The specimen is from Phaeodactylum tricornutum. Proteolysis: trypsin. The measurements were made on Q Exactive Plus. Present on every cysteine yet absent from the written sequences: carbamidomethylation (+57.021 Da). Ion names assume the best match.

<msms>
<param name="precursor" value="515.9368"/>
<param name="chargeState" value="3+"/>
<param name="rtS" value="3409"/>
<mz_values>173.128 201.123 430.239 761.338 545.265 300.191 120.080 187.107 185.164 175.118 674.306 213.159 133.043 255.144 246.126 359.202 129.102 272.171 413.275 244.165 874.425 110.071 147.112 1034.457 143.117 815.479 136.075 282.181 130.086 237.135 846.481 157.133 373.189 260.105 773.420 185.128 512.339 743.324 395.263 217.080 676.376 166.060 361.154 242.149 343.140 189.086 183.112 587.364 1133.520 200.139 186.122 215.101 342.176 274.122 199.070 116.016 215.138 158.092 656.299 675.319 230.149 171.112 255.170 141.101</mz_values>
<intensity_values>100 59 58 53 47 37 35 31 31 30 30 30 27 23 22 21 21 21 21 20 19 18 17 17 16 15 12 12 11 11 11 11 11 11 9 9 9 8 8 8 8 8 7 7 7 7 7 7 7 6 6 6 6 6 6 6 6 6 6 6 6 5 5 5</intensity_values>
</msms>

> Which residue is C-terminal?
Arginine, R.

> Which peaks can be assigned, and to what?
m/z 175.118: y1+ +R
m/z 272.171: y2+ +P
m/z 359.202: y3+ +S
m/z 430.239: y4+ +A
m/z 545.265: y5+ +D
m/z 674.306: y6+ +E
m/z 761.338: y7+ +S
m/z 874.425: y8+ +L
m/z 1034.457: y9+ +C
m/z 1133.520: y10+ +V
m/z 201.123: b2+ +SL
m/z 300.191: b3+ +V
m/z 413.275: b4+ +L
m/z 512.339: b5+ +V
m/z 158.092: y1-NH3+
m/z 255.144: y2-NH3+
m/z 342.176: y3-NH3+
m/z 656.299: y6-H2O+
m/z 743.324: y7-H2O+
m/z 183.112: b2-H2O+
m/z 282.181: b3-H2O+
m/z 395.263: b4-H2O+
m/z 173.128: a2+
m/z 185.164: internal-LV-CO
m/z 189.086: internal-SE-CO
m/z 199.070: internal-SE-H2O
m/z 213.159: internal-LV
m/z 217.080: internal-SE
m/z 246.126: internal-CL-CO
m/z 260.105: internal-VC
m/z 274.122: internal-CL
m/z 343.140: internal-CLS-H2O
m/z 361.154: internal-CLS
m/z 373.189: internal-LVC
m/z 133.043: Imm-C(cam)

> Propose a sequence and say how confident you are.
SLVLVCLSEDASPR
Estimated probability: 99%

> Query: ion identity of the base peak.
Identity of m/z 173.128: a2+ - the first 2 residues (SL), charge 1+, minus CO.

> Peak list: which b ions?
b2, b3, b4 and b5.

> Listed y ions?
y1, y2, y3, y4, y5, y6, y7, y8, y9 and y10.